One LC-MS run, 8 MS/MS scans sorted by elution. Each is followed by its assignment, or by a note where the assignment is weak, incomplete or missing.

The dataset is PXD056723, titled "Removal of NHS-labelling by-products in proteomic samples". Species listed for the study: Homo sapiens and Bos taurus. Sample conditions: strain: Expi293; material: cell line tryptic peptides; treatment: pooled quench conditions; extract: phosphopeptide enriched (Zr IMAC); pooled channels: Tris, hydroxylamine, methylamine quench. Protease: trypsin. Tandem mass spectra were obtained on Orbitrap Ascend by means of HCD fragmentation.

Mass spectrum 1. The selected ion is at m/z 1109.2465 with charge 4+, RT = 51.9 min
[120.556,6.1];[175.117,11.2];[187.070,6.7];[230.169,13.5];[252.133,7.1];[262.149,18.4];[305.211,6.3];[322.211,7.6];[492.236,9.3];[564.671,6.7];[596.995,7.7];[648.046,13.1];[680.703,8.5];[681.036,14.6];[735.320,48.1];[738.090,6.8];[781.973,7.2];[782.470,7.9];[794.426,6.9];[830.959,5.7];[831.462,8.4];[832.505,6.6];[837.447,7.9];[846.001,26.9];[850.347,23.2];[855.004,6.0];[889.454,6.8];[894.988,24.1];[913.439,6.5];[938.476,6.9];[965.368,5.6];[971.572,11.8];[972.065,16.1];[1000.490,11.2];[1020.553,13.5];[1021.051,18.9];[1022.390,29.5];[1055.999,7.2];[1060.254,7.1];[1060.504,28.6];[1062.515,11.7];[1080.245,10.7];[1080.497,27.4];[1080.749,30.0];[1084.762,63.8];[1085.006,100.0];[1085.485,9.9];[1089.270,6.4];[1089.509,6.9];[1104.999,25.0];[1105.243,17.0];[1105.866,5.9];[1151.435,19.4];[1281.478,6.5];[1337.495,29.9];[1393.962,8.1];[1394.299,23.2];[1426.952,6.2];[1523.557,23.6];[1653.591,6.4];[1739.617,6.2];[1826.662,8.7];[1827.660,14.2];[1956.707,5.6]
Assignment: [TMTpro]-RLS[Phospho]ESSALK[TMTpro]QPAT[Phospho]PTAAESSEGEGEEGDDGGETESR with an M+1 precursor
Assignment confidence: leaning, 70%
Other possibilities: [TMTpro]-RLSESS[Phospho]ALK[TMTpro]QPAT[Phospho]PTAAESSEGEGEEGDDGGETESR with an M+1 precursor, doubtful, 10%; [TMTpro]-RLSES[Phospho]SALK[TMTpro]QPAT[Phospho]PTAAESSEGEGEEGDDGGETESR with an M+1 precursor, doubtful, 10%
The peaks do not settle the modification site.
Protein's organism: Homo sapiens
Assignments (first sequence): 175.117 [y1 +R]; 262.149 [y2 +S]; 492.236 [y4 +TE]; 735.320 [y7 +GGE]; 850.347 [y8 +D]; 965.368 [y9 +D]; 1022.390 [y10 +G]; 1151.435 [y11 +E]; 1337.495 [y13 +GE]; 1523.557 [y15 +GE]; 1739.617 [y17 +SE]; 1826.662 [y18 +S]; 830.959 [b9²⁺]; 894.988 [b10²⁺ +Q]; 596.995 [b10³⁺]; 322.211 [b3-H3PO4²⁺]; 781.973 [b9-H3PO4²⁺]; 846.001 [b10-H3PO4²⁺]; 1020.553 [b13-H3PO4²⁺]; 305.211 [whole tag]; 782.470 [b9-H3PO4²⁺ 13C]; 831.462 [b9²⁺ 13C]; 1021.051 [b13-H3PO4²⁺ 13C]; 1827.660 [y18 13C]

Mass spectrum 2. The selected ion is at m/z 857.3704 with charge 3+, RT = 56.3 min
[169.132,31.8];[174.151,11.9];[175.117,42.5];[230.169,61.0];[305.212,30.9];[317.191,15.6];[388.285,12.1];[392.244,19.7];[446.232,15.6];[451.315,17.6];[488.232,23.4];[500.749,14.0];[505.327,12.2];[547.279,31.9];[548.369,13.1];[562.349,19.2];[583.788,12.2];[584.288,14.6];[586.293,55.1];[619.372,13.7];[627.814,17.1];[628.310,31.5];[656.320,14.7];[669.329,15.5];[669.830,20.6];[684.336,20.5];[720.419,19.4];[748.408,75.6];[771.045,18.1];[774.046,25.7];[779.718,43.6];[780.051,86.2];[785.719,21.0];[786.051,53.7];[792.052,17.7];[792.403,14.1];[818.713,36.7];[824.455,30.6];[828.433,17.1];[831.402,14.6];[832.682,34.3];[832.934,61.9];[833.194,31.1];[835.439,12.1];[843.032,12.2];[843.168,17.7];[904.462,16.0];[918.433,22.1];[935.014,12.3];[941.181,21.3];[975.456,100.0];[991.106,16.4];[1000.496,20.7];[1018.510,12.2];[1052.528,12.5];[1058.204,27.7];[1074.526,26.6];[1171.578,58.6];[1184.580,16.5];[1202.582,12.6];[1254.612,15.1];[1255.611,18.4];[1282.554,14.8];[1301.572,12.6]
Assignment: [TMTpro]-SLGGESS[Phospho]GGTT[Phospho]PVGSFHTEAAR with an M+1 precursor
Assignment confidence: fairly confident, 85%
Other possibilities: [TMTpro]-SLGGESSGGT[Phospho]T[Phospho]PVGSFHTEAAR with an M+1 precursor, doubtful, 5%; [TMTpro]-SLGGES[Phospho]SGGTT[Phospho]PVGSFHTEAAR with an M+1 precursor, doubtful, 5%
The peaks do not settle the modification site.
Protein's organism: Homo sapiens
Assignments (first sequence): 175.117 [y1 +R]; 317.191 [y3 +AA]; 446.232 [y4 +E]; 547.279 [y5 +T]; 684.336 [y6 +H]; 831.402 [y7 +F]; 918.433 [y8 +S]; 975.456 [y9 +G]; 488.232 [y9²⁺]; 1074.526 [y10 +V]; 1171.578 [y11 +P]; 586.293 [y11²⁺]; 392.244 [b1 +[TMTpro]-S]; 505.327 [b2 +L]; 562.349 [b3 +G]; 619.372 [b4 +G]; 748.408 [b5 +E]; 835.439 [b6 +S]; 1254.612 [y12-H3PO4]; 627.814 [y12-H3PO4²⁺]; 904.462 [b7-H3PO4]; 1018.510 [b9-H3PO4]; 720.419 [a5]; 305.212 [whole tag]; 1255.611 [y12-H3PO4 13C]

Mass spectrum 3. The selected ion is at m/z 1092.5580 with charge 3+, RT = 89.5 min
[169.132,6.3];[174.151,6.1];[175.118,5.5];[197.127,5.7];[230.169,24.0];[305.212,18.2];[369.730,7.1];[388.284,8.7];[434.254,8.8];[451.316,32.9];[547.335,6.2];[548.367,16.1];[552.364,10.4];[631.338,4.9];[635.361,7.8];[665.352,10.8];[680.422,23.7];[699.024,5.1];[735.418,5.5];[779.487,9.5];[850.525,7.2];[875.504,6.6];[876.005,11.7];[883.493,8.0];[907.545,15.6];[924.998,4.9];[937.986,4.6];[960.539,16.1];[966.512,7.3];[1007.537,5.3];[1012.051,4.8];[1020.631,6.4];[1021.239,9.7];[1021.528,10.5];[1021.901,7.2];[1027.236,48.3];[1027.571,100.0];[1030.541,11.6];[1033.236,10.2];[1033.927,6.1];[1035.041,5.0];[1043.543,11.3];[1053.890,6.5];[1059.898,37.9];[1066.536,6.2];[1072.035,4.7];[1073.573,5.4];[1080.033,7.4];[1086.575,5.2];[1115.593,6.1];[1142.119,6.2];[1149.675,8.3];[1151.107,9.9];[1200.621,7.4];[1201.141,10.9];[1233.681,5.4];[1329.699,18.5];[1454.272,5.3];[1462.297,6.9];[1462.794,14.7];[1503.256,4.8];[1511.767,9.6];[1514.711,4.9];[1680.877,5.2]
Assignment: [TMTpro]-SVRPTDSNVS[Phospho]PAIS[Phospho]IHEIGAVGATK[TMTpro] with an M+1 precursor
Assignment confidence: fairly confident, 85%
Protein's organism: Homo sapiens
Assignments: 451.316 [y1 +K[TMTpro]]; 552.364 [y2 +T]; 680.422 [y4 +GA]; 779.487 [y5 +V]; 850.525 [y6 +A]; 907.545 [y7 +G]; 1020.631 [y8 +I]; 1149.675 [y9 +E]; 960.539 [b6]; 635.361 [y10-NH3²⁺]; 875.504 [y15-H3PO4²⁺]; 1030.541 [b7-NH3]; 1329.699 [b10-H3PO4]; 665.352 [b10-H3PO4²⁺]; 305.212 [whole tag]; 876.005 [y15-H3PO4²⁺ 13C]

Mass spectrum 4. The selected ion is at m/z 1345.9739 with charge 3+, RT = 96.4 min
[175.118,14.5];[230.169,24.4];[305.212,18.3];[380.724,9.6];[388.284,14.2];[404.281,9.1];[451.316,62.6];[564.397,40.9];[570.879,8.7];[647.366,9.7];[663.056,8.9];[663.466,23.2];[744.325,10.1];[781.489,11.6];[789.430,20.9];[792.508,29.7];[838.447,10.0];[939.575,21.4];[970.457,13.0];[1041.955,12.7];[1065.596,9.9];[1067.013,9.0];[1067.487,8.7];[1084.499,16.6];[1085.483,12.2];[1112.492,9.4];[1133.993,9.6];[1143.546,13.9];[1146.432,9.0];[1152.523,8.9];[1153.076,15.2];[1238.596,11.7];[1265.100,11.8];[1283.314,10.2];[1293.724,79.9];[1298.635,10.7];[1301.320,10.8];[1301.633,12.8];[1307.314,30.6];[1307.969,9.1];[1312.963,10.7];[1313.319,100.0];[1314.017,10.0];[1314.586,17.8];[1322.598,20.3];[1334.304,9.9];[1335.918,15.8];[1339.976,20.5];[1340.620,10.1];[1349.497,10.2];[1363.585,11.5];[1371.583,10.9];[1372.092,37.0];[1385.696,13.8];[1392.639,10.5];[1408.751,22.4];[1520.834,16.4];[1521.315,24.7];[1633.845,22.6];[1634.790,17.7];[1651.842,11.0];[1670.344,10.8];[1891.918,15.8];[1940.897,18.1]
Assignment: [TMTpro]-RC[Carbamidomethyl]SVTSMESTVSS[Phospho]GTQTTVQDDPEQFEVIK[TMTpro] with an M+1 precursor
Assignment confidence: doubtful, 20%
Other possibilities: [TMTpro]-RC[Carbamidomethyl]SVTSMESTVS[Phospho]SGTQTTVQDDPEQFEVIK[TMTpro] with an M+1 precursor, doubtful, 20%; [TMTpro]-RC[Carbamidomethyl]S[Phospho]VTSMESTVSSGTQTTVQDDPEQFEVIK[TMTpro] with an M+1 precursor, doubtful, 15%; [TMTpro]-RC[Carbamidomethyl]SVTSMES[Phospho]TVSSGTQTTVQDDPEQFEVIK[TMTpro] with an M+1 precursor, doubtful, 10%
The peaks do not settle the modification site.
Assignments (first sequence): 451.316 [y1 +K[TMTpro]]; 564.397 [y2 +I]; 663.466 [y3 +V]; 792.508 [y4 +E]; 939.575 [y5 +F]; 1293.724 [y8 +PEQ]; 647.366 [y8²⁺]; 1408.751 [y9 +D]; 1651.842 [y11 +QD]; 1041.955 [b16²⁺]; 1371.583 [b22²⁺]; 789.430 [b4-H2O]; 1133.993 [b18-H2O²⁺]; 1143.546 [b19-H3PO4²⁺]; 1322.598 [b22-H3PO4²⁺]; 1312.963 [p-H3PO4³⁺]; 305.212 [whole tag]; 1372.092 [b22²⁺ 13C]

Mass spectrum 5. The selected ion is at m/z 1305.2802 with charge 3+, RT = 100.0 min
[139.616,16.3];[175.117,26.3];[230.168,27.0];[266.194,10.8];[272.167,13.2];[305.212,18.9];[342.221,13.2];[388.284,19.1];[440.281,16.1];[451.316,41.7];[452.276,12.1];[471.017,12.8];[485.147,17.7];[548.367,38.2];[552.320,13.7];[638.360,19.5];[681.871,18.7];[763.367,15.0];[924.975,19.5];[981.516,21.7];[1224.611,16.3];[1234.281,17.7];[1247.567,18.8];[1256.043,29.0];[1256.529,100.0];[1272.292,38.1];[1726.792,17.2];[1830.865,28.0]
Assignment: [TMTpro]-RLTVEEATASVSEGGGLQGITMK[TMTpro]DS[Phospho]DEEEEG with an M+1 precursor
Assignment confidence: tentative, 40%
Other possibilities: [TMTpro]-RLTVEEATASVSEGGGLQGIT[Phospho]MK[TMTpro]DSDEEEEG with an M+1 precursor, doubtful, 15%
The peaks do not settle the modification site.
Assignments (first sequence): 1726.792 [y30²⁺]; 452.276 [b5²⁺]; 552.320 [b7²⁺ +EA]; 638.360 [b9²⁺ +TA]; 681.871 [b10²⁺ +S]; 924.975 [b16²⁺]; 981.516 [b17²⁺ +L]; 1272.292 [p-H3PO4³⁺]; 305.212 [whole tag]

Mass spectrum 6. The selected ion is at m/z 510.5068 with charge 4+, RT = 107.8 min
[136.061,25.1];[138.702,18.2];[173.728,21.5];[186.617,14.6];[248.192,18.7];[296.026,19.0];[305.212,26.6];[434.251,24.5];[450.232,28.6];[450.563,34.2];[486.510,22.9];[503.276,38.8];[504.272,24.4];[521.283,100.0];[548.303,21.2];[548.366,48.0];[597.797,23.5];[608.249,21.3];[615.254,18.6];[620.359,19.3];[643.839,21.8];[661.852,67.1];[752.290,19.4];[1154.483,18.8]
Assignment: [TMTpro]-ESVPS[Phospho]AS[Phospho]PTGIPK[TMTpro] with an M+1 precursor
Assignment confidence: doubtful, 30%
Other possibilities: [TMTpro]-ESVPSAS[Phospho]PT[Phospho]GIPK[TMTpro] with an M+1 precursor, doubtful, 10%
The peaks do not settle the modification site.
Assignments (first sequence): 548.366 [y2 +PK[TMTpro]]; 434.251 [b1 +[TMTpro]-E]; 521.283 [b2 +S]; 620.359 [b3 +V]; 503.276 [b2-H2O]; 305.212 [whole tag]

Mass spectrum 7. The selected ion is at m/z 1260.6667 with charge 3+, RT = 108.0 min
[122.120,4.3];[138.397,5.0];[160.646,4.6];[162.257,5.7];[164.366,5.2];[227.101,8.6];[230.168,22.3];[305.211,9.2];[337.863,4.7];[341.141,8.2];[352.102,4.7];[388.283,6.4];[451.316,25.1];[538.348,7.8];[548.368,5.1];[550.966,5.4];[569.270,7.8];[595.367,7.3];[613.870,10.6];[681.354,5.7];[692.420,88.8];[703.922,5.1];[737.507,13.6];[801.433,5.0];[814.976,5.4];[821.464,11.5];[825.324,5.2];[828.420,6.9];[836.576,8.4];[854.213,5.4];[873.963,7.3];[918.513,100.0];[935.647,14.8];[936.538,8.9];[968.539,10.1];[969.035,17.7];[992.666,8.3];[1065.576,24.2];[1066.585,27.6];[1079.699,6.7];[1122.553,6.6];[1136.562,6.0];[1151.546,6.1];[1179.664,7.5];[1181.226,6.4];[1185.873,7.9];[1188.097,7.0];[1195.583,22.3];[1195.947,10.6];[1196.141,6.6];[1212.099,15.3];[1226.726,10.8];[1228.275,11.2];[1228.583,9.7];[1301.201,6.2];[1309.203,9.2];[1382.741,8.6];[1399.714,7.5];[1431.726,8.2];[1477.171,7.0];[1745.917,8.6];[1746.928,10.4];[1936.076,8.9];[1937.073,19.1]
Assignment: [TMTpro]-K[TMTpro]VVGSM[Oxidation]PT[Phospho]AGSAGSVPEN[Deamidated]LNLFPEPGSK[TMTpro]
Assignment confidence: tentative, 40%
Other possibilities: [TMTpro]-K[TMTpro]VVGSM[Oxidation]PT[Phospho]AGSAGSVPENLNLFPEPGSK[TMTpro] with an M+1 precursor, doubtful, 20%; [TMTpro]-K[TMTpro]VVGSM[Oxidation]PTAGS[Phospho]AGSVPENLNLFPEPGSK[TMTpro] with an M+1 precursor, doubtful, 10%; [TMTpro]-K[TMTpro]VVGSM[Oxidation]PTAGSAGS[Phospho]VPENLNLFPEPGSK[TMTpro] with an M+1 precursor, doubtful, 10%
Assignments (first sequence): 451.316 [y1 +K[TMTpro]]; 538.348 [y2 +S]; 595.367 [y3 +G]; 692.420 [y4 +P]; 821.464 [y5 +E]; 918.513 [y6 +P]; 1065.576 [y7 +F]; 1746.928 [y13]; 873.963 [y13²⁺]; 737.507 [b1 +[TMTpro]-K[TMTpro]]; 836.576 [b2 +V]; 935.647 [b3 +V]; 992.666 [b4 +G]; 1079.699 [b5 +S]; 1226.726 [b6 +M[Oxidation]]; 613.870 [b6²⁺]; 1188.097 [b18²⁺]; 1431.726 [b22²⁺]; 703.922 [b8-H3PO4²⁺]; 1936.076 [b15-H3PO4]; 968.539 [b15-H3PO4²⁺]; 1309.203 [b21-H3PO4²⁺]; 1382.741 [b22-H3PO4²⁺]; 227.101 [PE internal]; 305.211 [whole tag]; 969.035 [b15-H3PO4²⁺ 13C]; 1066.585 [y7 13C]; 1937.073 [b15-H3PO4 13C]

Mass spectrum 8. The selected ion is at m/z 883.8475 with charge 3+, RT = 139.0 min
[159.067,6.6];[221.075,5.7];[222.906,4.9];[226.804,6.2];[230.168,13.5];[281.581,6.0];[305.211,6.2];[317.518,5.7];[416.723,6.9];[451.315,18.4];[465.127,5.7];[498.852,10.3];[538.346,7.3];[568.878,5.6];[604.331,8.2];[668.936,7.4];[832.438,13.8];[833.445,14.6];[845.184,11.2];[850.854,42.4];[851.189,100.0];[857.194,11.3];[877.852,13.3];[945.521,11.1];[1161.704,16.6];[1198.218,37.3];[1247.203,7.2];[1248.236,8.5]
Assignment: [TMTpro]-GGGQLDLLGVSLAS[Phospho]LK[TMTpro]K[TMTpro] with an M+1 precursor
Assignment confidence: leaning, 70%
Other possibilities: [TMTpro]-GGGQLDLLGVS[Phospho]LASLK[TMTpro]K[TMTpro] with an M+1 precursor, doubtful, 20%
The peaks do not settle the modification site.
Protein's organism: Homo sapiens
Assignments (first sequence): 451.315 [y1 +K[TMTpro]]; 498.852 [y3²⁺ +LK[TMTpro]]; 604.331 [b4]; 832.438 [b6 +LD]; 945.521 [b7 +L]; 568.878 [y5-H3PO4²⁺]; 668.936 [y7-H3PO4²⁺]; 850.854 [p-H3PO4³⁺]; 305.211 [whole tag]; 833.445 [b6 13C]; 851.189 [p-H3PO4³⁺ 13C]